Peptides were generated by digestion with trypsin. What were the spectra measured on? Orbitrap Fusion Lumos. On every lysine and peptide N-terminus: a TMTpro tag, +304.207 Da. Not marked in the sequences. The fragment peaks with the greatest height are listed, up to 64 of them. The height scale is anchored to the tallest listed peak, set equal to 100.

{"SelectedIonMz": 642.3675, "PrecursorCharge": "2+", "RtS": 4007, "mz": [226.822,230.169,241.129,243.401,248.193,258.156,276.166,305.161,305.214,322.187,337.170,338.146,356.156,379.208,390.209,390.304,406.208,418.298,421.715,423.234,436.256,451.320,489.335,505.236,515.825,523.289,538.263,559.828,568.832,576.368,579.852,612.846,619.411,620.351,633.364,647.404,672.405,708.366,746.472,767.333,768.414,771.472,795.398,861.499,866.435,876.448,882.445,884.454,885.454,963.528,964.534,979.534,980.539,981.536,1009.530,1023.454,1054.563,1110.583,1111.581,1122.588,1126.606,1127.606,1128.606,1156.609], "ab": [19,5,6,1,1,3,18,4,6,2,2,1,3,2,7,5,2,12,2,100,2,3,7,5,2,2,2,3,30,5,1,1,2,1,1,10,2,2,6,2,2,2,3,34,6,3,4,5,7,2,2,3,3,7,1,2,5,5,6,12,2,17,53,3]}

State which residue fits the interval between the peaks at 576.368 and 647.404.
The spacing comes out at 71.036. That corresponds to alanine (A), residue mass 71.037.

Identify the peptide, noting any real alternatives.
LASAVDTRF (confidence 0.99)

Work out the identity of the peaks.
423.234 = y3, 861.499 = b6, 418.298 = b1, 647.404 = b4, 489.335 = b2, 866.435 = y8, 746.472 = b5, 305.214 = intact tag, 576.368 = b3, 390.304 = a1, 305.161 = y2-NH3, 559.828 = b8++, 795.398 = y7, 258.156 = internal TR, 406.208 = y3-NH3, 322.187 = y2, 619.411 = a4, 538.263 = y4, 708.366 = y6, 633.364 = precursor-H2O++

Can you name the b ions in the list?
b1, b2, b3, b4, b5, b6 and b8.

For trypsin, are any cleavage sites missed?
1, namely after R8.

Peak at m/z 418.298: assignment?
The peak at m/z 418.298 comes from b1, that is, the first residue (L), charge 1+.

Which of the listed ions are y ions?
y2, y3, y4, y6, y7 and y8.